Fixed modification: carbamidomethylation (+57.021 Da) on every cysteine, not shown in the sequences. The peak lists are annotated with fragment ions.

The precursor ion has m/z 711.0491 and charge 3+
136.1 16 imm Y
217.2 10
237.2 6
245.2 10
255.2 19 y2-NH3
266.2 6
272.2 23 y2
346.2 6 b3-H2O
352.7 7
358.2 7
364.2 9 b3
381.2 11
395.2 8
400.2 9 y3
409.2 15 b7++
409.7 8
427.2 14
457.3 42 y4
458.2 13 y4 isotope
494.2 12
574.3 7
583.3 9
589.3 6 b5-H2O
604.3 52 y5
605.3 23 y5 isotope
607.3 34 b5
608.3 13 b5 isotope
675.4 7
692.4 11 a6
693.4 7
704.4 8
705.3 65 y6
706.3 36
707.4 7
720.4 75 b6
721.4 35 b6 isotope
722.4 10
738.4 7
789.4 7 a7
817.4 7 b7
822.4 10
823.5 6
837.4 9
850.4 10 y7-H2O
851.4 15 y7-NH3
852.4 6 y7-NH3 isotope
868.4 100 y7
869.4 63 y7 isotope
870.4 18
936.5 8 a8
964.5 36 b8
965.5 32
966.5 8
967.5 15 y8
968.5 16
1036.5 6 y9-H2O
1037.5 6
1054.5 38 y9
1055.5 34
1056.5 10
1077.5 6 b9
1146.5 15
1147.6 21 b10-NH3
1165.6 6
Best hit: LIHQDLPFISVYTFGQPR
Probability: 99%
Other candidates: nothing close
Calculated monoisotopic mass: 2130.1262 Da | Precursor mass error: -0.3 ppm | Backbone bonds with an ion: 13 of 17 | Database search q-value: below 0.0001 | Source protein: Lipase, class 3 (Tery_1685, Q114W8) | Taxon: Trichodesmium erythraeum | Measured neutral mass: 2130.125 Da

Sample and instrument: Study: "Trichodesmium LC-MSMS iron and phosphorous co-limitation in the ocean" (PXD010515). Taxon: Trichodesmium erythraeum IMS101. Sample conditions: strain: IMS101. Proteolysis was carried out with trypsin. The experiment used Orbitrap Fusion as its mass spectrometer. Fragment masses are of low resolution, good to about 0.5 m/z.